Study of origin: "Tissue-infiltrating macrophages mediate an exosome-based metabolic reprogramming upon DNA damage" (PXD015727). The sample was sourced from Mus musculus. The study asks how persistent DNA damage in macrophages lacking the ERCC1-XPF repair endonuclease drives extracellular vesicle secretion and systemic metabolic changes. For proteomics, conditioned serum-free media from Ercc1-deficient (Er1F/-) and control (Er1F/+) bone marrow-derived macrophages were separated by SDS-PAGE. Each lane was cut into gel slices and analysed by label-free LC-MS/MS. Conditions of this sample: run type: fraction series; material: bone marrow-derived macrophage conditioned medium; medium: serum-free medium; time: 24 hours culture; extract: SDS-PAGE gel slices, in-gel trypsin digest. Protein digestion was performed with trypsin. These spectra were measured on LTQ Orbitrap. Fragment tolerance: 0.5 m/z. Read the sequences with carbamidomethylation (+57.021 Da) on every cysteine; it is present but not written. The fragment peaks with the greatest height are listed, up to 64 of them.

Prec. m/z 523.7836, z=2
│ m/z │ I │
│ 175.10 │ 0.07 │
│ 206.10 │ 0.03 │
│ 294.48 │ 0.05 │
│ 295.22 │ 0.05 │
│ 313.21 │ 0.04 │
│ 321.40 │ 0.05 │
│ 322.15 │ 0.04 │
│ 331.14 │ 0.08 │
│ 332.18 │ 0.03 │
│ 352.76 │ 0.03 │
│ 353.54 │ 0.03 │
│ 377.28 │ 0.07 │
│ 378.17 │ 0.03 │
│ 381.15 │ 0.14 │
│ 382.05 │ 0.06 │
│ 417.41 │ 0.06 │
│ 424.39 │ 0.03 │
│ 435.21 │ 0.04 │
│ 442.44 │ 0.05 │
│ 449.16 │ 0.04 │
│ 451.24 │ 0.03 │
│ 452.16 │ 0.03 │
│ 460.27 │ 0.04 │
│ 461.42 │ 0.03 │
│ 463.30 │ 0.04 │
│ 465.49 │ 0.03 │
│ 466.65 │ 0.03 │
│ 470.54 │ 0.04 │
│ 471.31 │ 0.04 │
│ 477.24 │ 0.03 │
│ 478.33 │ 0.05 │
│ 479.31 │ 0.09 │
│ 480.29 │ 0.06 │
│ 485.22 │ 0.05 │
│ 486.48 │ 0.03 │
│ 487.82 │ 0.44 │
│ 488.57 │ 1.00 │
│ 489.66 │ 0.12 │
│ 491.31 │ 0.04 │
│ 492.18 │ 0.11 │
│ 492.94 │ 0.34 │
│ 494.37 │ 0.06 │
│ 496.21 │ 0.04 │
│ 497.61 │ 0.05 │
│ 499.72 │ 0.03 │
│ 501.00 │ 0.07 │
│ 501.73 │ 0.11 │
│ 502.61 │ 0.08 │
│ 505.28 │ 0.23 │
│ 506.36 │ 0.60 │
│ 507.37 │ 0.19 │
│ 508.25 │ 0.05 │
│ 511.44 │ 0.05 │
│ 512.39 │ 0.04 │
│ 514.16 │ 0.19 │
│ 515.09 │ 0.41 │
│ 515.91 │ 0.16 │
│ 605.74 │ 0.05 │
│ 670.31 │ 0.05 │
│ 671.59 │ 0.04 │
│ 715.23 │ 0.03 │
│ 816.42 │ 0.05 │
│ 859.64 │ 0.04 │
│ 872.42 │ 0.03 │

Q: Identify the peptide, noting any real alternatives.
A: AVDRVETTR
Assignment confidence: 0.95

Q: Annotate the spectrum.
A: y1 (175.10); y3 (377.28); y4 (506.36); y6++ (381.15); y8++ (488.57); b6 (670.31); b8 (872.42); y8-H2O++ (479.31); p-H2O++ (515.09); y4 isotope (507.37)

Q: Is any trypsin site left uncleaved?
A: Cleavage was missed after R4, for a total of 1.

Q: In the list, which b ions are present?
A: b6 and b8.

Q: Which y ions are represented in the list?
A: y1, y3, y4, y6 and y8.